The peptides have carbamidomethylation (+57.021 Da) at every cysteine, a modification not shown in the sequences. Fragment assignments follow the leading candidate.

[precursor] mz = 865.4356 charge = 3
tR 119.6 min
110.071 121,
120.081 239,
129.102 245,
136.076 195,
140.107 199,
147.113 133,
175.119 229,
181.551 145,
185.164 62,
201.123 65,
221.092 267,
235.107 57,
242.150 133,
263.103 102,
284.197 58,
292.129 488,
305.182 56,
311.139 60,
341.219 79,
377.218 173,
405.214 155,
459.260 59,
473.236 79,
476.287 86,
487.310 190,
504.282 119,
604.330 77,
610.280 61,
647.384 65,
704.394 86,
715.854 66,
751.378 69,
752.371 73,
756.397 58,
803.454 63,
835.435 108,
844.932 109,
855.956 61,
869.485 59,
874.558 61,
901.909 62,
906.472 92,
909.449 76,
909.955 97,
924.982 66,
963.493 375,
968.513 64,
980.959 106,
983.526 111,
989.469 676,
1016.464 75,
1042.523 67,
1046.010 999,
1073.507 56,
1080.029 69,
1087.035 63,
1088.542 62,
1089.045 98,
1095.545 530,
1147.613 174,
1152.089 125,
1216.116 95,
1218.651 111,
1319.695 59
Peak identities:
136.076  immonium Y
175.119  y1
221.092  b2
242.150  int GAL
284.197  int ALV
292.129  b3
341.219  int GALV
377.218  a4
405.214  b4
476.287  a5
487.310  y4
504.282  b5
844.932  y14++
909.449  y15++
909.955  y15++ isotope
980.959  y16-NH3++
989.469  y16++
1042.523  y9-NH3
1046.010  y17++
1087.035  y18-NH3++
1095.545  y18++
1152.089  y19++
1216.116  y21++
Best match: YGALVICETSEQK[+56.0262]TNLEDVGRR [unlikely, 35%]
Measured neutral mass: 2593.285 Da

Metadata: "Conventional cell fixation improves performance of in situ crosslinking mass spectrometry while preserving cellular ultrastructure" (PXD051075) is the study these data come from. Species listed for the study: Escherichia coli and Homo sapiens. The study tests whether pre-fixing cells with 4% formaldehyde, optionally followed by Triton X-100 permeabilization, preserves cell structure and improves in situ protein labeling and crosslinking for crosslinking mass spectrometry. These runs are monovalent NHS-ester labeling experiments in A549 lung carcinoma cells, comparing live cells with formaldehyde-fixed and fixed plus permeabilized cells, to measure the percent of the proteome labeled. The sample: strain: A549; material: cells; treatment: no fixation; dose: 1 mM labeling reagent; time: 30 min labeling; medium: Ham's F-12K with 10% FBS. Proteolysis: trypsin. Acquired on Orbitrap Eclipse with HCD.